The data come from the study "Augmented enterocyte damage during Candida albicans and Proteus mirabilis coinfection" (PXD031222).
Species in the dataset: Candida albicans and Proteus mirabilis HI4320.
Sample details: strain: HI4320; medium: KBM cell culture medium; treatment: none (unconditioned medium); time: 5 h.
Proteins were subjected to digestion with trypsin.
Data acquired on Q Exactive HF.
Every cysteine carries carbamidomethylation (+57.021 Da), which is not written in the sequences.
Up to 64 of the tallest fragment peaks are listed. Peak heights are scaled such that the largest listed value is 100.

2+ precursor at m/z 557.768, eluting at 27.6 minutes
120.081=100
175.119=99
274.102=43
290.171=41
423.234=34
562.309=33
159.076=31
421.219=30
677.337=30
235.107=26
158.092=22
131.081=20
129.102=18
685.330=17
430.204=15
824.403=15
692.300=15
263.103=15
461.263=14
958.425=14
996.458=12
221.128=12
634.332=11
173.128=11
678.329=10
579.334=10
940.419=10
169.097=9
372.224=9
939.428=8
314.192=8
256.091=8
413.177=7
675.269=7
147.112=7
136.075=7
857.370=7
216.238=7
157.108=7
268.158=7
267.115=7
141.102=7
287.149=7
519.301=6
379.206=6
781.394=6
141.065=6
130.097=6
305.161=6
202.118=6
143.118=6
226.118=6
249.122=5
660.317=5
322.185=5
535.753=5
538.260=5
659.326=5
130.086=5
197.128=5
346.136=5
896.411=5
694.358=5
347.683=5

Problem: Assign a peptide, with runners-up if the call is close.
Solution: TGDFDTFRR
Estimated confidence: 0.98

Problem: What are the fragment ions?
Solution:
* 175.119 = y1
* 579.334 = y4
* 290.171 = y4 2+
* 694.358 = y5
* 347.683 = y5 2+
* 421.219 = y6 2+
* 159.076 = b2
* 274.102 = b3
* 940.419 = b8
* 157.108 = y1-H2O
* 158.092 = y1-NH3
* 314.192 = y2-NH3
* 461.263 = y3-NH3
* 562.309 = y4-NH3
* 677.337 = y5-NH3
* 824.403 = y6-NH3
* 939.428 = y7-NH3
* 996.458 = y8-NH3
* 141.065 = b2-H2O
* 256.091 = b3-H2O
* 131.081 = a2
* 221.128 = int. TF-CO
* 235.107 = int. DF-CO
* 249.122 = int. TF
* 263.103 = int. DF
* 120.081 = imm F

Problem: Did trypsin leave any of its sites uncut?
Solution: missed=1; after R8.